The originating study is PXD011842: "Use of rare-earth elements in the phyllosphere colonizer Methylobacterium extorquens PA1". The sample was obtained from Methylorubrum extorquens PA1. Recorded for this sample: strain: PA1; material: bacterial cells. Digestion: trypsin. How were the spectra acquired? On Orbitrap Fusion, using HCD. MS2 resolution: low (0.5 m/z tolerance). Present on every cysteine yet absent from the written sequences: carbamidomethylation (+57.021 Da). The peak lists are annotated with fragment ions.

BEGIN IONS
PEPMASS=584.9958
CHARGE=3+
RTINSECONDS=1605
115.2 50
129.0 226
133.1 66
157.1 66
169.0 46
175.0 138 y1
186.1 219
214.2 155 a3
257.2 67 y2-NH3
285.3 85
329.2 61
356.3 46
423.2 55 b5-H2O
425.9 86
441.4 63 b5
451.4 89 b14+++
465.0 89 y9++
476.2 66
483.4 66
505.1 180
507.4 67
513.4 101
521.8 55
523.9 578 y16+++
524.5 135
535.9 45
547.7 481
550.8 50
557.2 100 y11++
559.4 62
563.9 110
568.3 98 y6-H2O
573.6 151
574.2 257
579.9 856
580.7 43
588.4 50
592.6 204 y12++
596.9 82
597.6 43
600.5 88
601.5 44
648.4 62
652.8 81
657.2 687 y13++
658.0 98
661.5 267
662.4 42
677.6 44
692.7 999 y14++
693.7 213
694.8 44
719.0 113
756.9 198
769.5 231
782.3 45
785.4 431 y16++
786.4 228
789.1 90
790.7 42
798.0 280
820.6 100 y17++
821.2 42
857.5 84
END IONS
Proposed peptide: LAGKAEAALGERPSGAVR 99%
PTMs: none | Molecular formula: C74H129N25O24 | Bond coverage: 9 of 17 | Species: Methylorubrum extorquens | Residues whose order the peaks leave open: G3-K4, A8-L9, G10-S14, G15-V17